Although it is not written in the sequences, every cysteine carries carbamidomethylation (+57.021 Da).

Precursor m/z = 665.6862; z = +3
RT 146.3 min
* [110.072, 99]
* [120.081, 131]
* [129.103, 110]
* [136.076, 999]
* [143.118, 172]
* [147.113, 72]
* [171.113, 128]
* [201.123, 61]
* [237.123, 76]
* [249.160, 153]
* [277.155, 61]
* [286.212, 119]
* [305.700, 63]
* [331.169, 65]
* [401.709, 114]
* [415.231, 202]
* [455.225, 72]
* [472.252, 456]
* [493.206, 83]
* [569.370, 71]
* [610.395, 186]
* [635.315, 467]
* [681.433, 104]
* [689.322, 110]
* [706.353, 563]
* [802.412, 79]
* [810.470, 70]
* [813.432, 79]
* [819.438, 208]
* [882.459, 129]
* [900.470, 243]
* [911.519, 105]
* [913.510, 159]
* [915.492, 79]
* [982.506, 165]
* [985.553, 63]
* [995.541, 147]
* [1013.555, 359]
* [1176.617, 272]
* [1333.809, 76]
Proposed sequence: KLDIVEDSIYIAYGPNGK (confidence 99%)
PTMs: none
Monoisotopic mass: 1994.0361 Da
Backbone bonds with an ion: 10 of 17
Annotation: y(1)-H2O at 129.103; imm Y at 136.076; y(1) at 147.113; internal-SI at 201.123; internal-IY-CO at 249.160; internal-IY at 277.155; y(8)-NH3++ at 401.709; y(4) at 415.231; y(5)-NH3 at 455.225; y(5) at 472.252; b(5) at 569.370; y(6) at 635.315; y(7)-NH3 at 689.322; y(7) at 706.353; y(8)-NH3 at 802.412; b(7) at 813.432; y(8) at 819.438; b(8)-H2O at 882.459; b(8) at 900.470; y(9) at 982.506; a(9) at 985.553; b(9)-H2O at 995.541; b(9) at 1013.555; b(10) at 1176.617

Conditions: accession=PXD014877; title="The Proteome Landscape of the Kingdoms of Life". The sample was digested using trypsin. Which instrument and fragmentation? Q Exactive and HCD.